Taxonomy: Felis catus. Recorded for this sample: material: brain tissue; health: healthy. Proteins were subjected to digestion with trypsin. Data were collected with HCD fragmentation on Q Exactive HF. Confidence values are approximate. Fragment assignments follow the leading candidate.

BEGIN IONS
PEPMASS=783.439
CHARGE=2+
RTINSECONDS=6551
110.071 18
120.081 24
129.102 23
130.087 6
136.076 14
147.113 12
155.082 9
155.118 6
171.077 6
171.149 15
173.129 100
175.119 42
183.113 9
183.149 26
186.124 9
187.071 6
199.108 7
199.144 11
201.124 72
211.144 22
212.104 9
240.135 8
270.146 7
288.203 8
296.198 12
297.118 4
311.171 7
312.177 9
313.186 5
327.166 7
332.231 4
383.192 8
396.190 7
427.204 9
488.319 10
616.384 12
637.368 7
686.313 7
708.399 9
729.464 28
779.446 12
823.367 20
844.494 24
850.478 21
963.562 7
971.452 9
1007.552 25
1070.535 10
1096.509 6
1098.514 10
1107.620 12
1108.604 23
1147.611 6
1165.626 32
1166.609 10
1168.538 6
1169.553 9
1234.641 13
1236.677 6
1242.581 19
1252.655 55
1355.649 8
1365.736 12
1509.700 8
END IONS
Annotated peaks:
y1 175.119
y2 288.203
y4 488.319
y5 616.384
y6 729.464
y7 844.494
y8 1007.552
y9 1108.604
y10 1165.626
y11 1252.655
y12 1365.736
b2 201.124
y10-H2O 1147.611
y11-H2O 1234.641
b2-H2O 183.113
b3-H2O 296.198
a2 173.129
immonium Y 136.076
ID: LSISGTYDLQTVLR
Probability correct: 99%
Alternatives: nothing close
Molecular formula: C69H116N18O23
Share of listed intensity explained: 51%
Bond coverage: 11 of 13
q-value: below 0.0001